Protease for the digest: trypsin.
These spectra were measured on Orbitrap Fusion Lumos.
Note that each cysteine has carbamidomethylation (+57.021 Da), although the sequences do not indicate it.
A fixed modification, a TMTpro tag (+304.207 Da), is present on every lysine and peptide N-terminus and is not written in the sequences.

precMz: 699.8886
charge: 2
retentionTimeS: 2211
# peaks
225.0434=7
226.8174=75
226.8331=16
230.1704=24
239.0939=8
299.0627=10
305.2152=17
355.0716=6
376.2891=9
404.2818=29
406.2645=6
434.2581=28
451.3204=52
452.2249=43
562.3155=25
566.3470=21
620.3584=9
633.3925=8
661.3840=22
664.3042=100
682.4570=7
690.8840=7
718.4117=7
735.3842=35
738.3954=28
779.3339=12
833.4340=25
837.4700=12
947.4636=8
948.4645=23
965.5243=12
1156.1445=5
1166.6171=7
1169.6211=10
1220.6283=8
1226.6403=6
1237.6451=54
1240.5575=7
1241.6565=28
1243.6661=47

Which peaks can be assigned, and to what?
305.2152 (whole tag), 406.2645 (a1), 434.2581 (b1), 451.3204 (y1), 562.3155 (b2), 566.3470 (y2), 633.3925 (a3), 661.3840 (b3), 690.8840 (precursor-H2O++), 718.4117 (b4), 738.3954 (y4), 833.4340 (b5), 837.4700 (y5), 948.4645 (b6), 965.5243 (y6)

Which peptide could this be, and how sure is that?
EQVGDDK
Certainty: 0.99
Looks chimeric with: VTDDPDYNR, 2+, precursor 699.84. Ions: 452.2249 (y3), 620.3584 (b3), 664.3042 (y5), 735.3842 (b4), 779.3339 (y6), 947.4636 (b6)